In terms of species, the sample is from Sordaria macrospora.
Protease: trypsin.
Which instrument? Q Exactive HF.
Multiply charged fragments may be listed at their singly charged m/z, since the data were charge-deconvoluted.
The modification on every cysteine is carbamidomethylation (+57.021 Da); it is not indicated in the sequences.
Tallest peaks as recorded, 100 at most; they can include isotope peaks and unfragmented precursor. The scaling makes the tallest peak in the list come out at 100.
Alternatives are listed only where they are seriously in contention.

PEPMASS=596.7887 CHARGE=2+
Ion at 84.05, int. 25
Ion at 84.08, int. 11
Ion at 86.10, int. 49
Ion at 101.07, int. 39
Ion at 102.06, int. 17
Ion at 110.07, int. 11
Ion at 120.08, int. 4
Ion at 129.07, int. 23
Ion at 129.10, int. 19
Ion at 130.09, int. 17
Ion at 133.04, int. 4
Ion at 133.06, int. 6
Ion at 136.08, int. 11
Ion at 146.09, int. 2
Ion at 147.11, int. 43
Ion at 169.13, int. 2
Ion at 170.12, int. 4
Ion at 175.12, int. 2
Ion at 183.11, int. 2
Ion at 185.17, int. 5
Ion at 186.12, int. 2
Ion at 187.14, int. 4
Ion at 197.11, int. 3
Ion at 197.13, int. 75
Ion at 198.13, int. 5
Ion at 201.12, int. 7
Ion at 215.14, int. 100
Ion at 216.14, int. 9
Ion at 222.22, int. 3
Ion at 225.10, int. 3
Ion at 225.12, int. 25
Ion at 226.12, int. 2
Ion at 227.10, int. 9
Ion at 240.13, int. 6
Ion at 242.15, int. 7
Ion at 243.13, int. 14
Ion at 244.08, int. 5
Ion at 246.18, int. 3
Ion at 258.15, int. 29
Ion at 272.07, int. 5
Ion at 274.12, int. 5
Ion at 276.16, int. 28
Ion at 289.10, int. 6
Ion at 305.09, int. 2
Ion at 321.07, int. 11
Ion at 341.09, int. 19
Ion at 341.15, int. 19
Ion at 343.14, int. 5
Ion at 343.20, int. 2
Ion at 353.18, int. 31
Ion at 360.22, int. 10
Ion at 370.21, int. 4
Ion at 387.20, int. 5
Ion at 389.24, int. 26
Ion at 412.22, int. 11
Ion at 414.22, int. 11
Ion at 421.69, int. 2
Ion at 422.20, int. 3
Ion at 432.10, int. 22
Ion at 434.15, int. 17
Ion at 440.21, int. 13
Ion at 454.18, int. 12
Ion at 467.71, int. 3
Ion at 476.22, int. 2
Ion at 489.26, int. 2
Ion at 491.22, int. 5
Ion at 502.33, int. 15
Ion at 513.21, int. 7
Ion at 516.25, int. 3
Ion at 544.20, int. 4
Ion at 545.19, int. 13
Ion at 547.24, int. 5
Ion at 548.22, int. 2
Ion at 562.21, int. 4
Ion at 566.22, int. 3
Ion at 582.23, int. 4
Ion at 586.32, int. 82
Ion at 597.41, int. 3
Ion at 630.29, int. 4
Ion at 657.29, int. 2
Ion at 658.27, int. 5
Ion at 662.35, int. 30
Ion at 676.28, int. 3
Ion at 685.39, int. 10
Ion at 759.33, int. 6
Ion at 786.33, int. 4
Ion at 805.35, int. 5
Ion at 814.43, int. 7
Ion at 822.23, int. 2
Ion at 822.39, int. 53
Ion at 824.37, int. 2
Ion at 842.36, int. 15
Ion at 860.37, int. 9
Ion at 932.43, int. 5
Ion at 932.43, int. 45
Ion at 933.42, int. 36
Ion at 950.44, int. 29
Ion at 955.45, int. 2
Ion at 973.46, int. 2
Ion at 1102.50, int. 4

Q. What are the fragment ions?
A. 147.11 y1 +K; 276.16 y2 +E; 389.24 y3 +L; 502.33 y4 +L; 662.35 y5 +C; 822.39 y6 +C; 950.44 y7 +Q; 243.13 b2 +EI; 129.10 y1-H2O; 130.09 y1-NH3; 258.15 y2-H2O; 805.35 y6-NH3; 932.43 y7-H2O; 933.42 y7-NH3; 225.12 b2-H2O; 353.18 b3-H2O; 513.21 b4-H2O; 786.33 b6-H2O; 102.06 a1; 215.14 a2; 343.20 a3; 242.15 internal-IQ; 274.12 internal-CL; 289.10 internal-QC; 321.07 internal-CC; 387.20 internal-CLL; 434.15 internal-CCL; 516.25 internal-CLLE; 547.24 internal-CCLL; 562.21 internal-IQCC; 84.05 imm(E-H2O); 84.08 imm(K-NH3); 86.10 imm(L/I); 101.07 imm(Q); 133.04 imm(C(cam)); 216.14 a2 isotope

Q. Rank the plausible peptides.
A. EIQCCLLEK
ID confidence: near certain, 99%

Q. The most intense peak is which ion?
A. That's a2 at m/z 215.14, in other words the first 2 residues (EI), charge 1+, minus CO.